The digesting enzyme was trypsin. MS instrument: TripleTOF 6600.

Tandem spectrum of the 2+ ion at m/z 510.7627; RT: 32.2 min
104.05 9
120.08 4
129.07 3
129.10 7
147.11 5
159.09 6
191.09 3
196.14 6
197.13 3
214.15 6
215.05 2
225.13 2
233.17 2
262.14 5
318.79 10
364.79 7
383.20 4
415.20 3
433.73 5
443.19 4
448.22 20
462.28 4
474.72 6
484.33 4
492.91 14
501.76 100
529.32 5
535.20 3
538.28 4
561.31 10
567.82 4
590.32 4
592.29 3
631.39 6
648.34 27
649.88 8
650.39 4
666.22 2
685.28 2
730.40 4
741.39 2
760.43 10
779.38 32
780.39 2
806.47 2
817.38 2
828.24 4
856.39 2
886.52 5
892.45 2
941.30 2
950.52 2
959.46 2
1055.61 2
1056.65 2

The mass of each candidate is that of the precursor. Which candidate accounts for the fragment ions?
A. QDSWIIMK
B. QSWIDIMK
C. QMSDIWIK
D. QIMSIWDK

Answer: D
In terms of matched b and y ions, the counts are 2 for A, 2 for B, 2 for C and 7 for D.

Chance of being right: 0.99
Assigned peaks: 147.11 = y1+ | 262.14 = y2+ | 448.22 = y3+ | 561.31 = y4+ | 648.34 = y5+ | 779.38 = y6+ | 892.45 = y7+ | 129.10 = y1-H2O+ | 443.19 = b4-NH3+ | 741.39 = b6-H2O+ | 856.39 = b7-H2O+ | 214.15 = a2+ | 501.76 = parent-H2O++ | 104.05 = Imm-M | 159.09 = Imm-W